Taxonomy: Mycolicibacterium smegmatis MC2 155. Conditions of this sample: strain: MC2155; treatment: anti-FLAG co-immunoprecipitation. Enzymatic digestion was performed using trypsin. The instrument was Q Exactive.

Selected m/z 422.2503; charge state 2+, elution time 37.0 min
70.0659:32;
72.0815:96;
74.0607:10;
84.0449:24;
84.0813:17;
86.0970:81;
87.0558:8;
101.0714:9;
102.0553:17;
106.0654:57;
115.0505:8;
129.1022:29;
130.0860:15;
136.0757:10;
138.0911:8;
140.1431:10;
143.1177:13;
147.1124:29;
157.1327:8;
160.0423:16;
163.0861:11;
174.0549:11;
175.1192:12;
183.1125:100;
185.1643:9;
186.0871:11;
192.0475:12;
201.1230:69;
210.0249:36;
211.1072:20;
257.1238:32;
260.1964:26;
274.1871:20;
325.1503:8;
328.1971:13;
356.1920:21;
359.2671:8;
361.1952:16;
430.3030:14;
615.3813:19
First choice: EVGGAAVIK
Chance of being right: 99%
Modifications: none
Chemical formula: C37H66N10O12
Monoisotopic mass: 842.4862 Da
Mass error: -0.1 ppm
Matched intensity: 55%
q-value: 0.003
From protein: N5-carboxyaminoimidazole ribonucleotide synthase (purK, I7FHE6)
Organism: Mycolicibacterium smegmatis
Order taken from the database: E1-V2, G3-A5
Peak labels: 72.0815 -> immonium V, 84.0449 -> immonium E-H2O, 84.0813 -> immonium K-NH3, 86.0970 -> immonium L/I, 87.0558 -> internal GG-CO, 102.0553 -> a1, 115.0505 -> internal GG, 129.1022 -> y1-H2O, 130.0860 -> y1-NH3, 147.1124 -> y1, 186.0871 -> internal GGA, 201.1230 -> a2, 211.1072 -> b2-H2O, 257.1238 -> internal GGAA, 260.1964 -> y2, 325.1503 -> b4-H2O, 359.2671 -> y3, 430.3030 -> y4, 615.3813 -> y7